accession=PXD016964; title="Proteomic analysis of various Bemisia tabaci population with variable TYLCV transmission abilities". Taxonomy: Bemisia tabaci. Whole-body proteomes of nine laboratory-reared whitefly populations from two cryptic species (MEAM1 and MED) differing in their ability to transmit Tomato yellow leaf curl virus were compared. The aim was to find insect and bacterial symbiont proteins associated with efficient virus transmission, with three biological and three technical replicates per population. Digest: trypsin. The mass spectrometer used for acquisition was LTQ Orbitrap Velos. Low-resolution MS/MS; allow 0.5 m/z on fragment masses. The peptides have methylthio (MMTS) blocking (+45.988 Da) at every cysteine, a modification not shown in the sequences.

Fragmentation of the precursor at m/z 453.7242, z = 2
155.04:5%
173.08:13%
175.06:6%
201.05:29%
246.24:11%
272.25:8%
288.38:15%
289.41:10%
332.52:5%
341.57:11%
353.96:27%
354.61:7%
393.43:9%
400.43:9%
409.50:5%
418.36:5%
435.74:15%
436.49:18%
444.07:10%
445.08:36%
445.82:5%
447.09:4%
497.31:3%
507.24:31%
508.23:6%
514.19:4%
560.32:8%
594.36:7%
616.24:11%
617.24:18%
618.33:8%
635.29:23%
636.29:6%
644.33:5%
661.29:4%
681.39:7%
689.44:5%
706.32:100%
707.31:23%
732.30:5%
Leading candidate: AEAQNFAR (prob. 99%)
Monoisotopic mass: 905.4355 Da; Matched intensity: 69%; Backbone bonds with an ion: 7 of 7; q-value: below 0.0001; Source protein: Cytosol aminopeptidase (BEMITA_LOCUS13471, A0A9P0AMW6); Position in protein: 193-200; Residues whose order the peaks leave open: none
Peak identities: {"a2": 173.08, "y1": 175.06, "b2": 201.05, "y2": 246.24, "b3": 272.25, "y6++": 353.96, "y3": 393.43, "b4": 400.43, "y7++": 418.36, "precursor-H2O++": 445.08, "b5-NH3": 497.31, "y4": 507.24, "y4 M+1": 508.23, "b5": 514.19, "y5": 635.29, "y5 M+1": 636.29, "b6-NH3": 644.33, "b6": 661.29, "y6-NH3": 689.44, "y6": 706.32, "y6 M+1": 707.31, "b7": 732.30}